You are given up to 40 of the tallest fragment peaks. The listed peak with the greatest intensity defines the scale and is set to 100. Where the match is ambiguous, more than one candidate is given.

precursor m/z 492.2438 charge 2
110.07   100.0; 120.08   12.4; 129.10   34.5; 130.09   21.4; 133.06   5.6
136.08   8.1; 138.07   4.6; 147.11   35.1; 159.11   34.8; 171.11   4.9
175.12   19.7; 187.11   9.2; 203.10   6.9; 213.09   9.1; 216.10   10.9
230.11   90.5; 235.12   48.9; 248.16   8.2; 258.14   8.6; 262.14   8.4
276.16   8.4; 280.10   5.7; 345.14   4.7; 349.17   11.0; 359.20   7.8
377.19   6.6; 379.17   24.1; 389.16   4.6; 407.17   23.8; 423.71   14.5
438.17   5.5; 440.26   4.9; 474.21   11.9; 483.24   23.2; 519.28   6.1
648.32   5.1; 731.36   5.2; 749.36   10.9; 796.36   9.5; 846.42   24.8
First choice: HPTEGISDK, probability 99%
Calculated monoisotopic mass: 982.4720 Da
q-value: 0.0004
Precursor neutral mass: 982.473 Da
Order not shown by the fragments: G5-I6
Fragment ions:
110.07	imm. H
235.12	b2
147.11	y1
129.10	y1-H2O
846.42	y8
483.24	prec-H2O++
130.09	y1-NH3
423.71	y8++
349.17	y3
749.36	y7
258.14	GIS internal
262.14	y2
519.28	y5
731.36	y7-H2O
648.32	y6
171.11	GI internal

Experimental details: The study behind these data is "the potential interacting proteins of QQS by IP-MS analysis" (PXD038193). In terms of species, the sample is from Arabidopsis thaliana. Sample conditions: material: anthers; time: flower stage 12-15; genotype: QQS overexpression (35S:QQS-Flag); extract: anti-FLAG immunoprecipitation. Cleaved with trypsin. Which instrument and fragmentation? LTQ and HCD.